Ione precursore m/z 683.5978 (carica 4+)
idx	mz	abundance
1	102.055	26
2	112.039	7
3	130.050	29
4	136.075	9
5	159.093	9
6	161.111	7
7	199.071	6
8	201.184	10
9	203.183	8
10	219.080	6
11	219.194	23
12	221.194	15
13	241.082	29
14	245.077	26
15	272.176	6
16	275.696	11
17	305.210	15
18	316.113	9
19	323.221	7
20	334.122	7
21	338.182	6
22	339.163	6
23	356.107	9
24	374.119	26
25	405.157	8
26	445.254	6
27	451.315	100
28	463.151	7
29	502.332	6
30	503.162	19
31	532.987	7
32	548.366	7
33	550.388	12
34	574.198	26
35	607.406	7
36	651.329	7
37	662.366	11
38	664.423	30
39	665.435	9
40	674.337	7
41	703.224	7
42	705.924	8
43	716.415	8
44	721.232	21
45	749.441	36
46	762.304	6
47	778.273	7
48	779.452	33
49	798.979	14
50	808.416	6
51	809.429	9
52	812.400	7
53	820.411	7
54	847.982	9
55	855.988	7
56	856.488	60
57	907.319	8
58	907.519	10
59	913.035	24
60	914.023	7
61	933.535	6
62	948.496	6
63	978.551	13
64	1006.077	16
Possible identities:
1. [+42.0106]-SEDEAM[+15.9949]WIDVSK[+304.2054]AQDGGVK[+304.2054]: high, 99%
Molecular formula: C103[13C]14H187N29[15N]2O41S | Monoisotopic mass: 2730.3632 Da | From protein: peptidylprolyl isomerase (PTTT1_LOCUS36602, A0A8J9X4R7) | Precursor neutral mass: 2730.362 Da
Annotation:
  102.055 a1
  130.050 b1
  159.093 imm W
  219.080 int AM[+15.9949]
  241.082 b2-H2O
  245.077 int ED
  275.696 y2++
  305.210 whole tag
  316.113 int DEA
  334.122 int M[+15.9949]W
  356.107 b3-H2O
  374.119 b3
  405.157 int AM[+15.9949]W
  445.254 y6-H2O++
  451.315 y1
  463.151 int DEAM[+15.9949]
  503.162 b4
  532.987 y10+++
  550.388 y2
  574.198 b5
  607.406 y3
  664.423 y4
  703.224 b6-H2O
  705.924 y8++
  721.232 b6
  749.441 y9++
  779.452 y5
  798.979 y10++
  847.982 y11-NH3++
  856.488 y11++
  907.319 b7
  907.519 y6
  913.035 y12++
  978.551 y7
  1006.077 y13++

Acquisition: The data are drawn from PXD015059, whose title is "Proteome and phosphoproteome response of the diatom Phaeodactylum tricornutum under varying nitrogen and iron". Sample species: Phaeodactylum tricornutum. Experimental condition: material: cells. Protease used: trypsin. Source instrument: LTQ Orbitrap Velos.